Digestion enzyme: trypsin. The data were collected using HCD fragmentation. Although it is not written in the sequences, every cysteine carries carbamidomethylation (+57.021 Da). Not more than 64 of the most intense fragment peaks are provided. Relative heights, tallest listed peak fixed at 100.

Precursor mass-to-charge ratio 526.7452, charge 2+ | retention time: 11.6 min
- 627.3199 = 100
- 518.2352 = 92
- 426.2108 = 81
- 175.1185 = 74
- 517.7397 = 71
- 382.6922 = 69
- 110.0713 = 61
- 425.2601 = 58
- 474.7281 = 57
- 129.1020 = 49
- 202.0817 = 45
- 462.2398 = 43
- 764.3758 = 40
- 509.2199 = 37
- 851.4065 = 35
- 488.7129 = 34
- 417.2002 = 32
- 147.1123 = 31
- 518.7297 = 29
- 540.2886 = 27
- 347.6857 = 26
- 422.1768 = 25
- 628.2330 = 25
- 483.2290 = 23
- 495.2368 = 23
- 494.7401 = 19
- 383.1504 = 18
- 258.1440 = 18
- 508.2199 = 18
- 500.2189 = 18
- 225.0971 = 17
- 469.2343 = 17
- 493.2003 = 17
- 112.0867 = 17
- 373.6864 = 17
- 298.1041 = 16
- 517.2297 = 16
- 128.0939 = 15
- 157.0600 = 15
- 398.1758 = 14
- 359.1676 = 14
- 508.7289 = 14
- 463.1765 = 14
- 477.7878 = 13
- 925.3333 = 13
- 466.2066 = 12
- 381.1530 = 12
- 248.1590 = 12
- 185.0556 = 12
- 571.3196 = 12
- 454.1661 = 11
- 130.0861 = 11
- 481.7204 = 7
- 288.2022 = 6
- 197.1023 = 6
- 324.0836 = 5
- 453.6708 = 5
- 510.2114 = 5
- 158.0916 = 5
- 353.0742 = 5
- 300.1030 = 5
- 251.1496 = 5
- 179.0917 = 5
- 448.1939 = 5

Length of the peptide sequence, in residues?
The peptide has 9 residues.

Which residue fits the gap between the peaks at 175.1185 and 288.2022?
Here the gap is 113.0837, a match for leucine or isoleucine (L/I) with its residue mass of 113.0841.

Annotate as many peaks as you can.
{"y1 +R": 175.1185, "y2 +I": 288.2022, "y3 +H": 425.2601, "y4 +D": 540.2886, "y5 +S": 627.3199, "y6 +H": 764.3758, "y6(2+)": 382.6922, "y7 +S": 851.4065, "y7(2+)": 426.2108, "y8(2+) +N": 483.2290, "b2 +SN": 202.0817, "b6": 628.2330, "b7(2+) +H": 383.1504, "y1-17": 158.0916, "y6-18(2+)": 373.6864, "y7-18(2+)": 417.2002, "b2-17": 185.0556, "p-18(2+)": 517.7397, "p-17(2+)": 518.2352, "int. SH-28": 197.1023, "int. SH": 225.0971, "int. HI": 251.1496, "Imm-H": 110.0713, "Imm-R-17": 112.0867}

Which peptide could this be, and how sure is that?
SNSHSDHIR
ID confidence: very high

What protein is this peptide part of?
UPF0547 protein C16orf87 (C16orf87, Q6PH81), residues 89 to 97.

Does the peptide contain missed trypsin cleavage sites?
Missed sites: 0.

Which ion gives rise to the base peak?
Peak at m/z 627.3199, assigned y5: the last 5 residues (SDHIR), charge 1+.

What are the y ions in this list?
y1, y2, y3, y4, y5, y6, y7 and y8.